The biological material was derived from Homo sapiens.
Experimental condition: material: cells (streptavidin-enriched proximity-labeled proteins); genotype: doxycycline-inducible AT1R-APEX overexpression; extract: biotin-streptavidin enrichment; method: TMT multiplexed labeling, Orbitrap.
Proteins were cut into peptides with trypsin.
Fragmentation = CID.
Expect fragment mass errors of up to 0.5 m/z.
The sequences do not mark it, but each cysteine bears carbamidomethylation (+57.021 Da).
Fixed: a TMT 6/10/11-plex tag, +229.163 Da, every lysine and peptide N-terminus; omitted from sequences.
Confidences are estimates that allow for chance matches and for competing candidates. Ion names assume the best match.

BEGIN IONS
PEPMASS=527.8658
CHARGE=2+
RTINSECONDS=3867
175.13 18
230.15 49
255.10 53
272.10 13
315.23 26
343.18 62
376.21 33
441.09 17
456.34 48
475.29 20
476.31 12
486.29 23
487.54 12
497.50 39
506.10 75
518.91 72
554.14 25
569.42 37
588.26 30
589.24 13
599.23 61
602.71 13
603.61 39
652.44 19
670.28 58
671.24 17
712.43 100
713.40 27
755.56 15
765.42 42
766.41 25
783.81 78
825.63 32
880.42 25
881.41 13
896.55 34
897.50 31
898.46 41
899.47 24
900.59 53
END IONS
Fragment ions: 175.13 -> y1, 272.10 -> y2, 486.29 -> y4, 599.23 -> y5, 712.43 -> y6, 343.18 -> b1, 456.34 -> b2, 569.42 -> b3, 652.44 -> b4-H2O, 315.23 -> a1, 755.56 -> a5, 518.91 -> p-H2O++, 713.40 -> y6 iso1
Possible sequences:
1) LLLTLPR (very strong)
Modified residues: only the fixed ones
Formula: C47[13C]4H92N11[15N]O11
Calculated monoisotopic mass: 1053.7113 Da
Error: +5.4 ppm
Bonds covered: 5 of 6
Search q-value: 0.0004
Order not fixed by the main ion series: T4-L5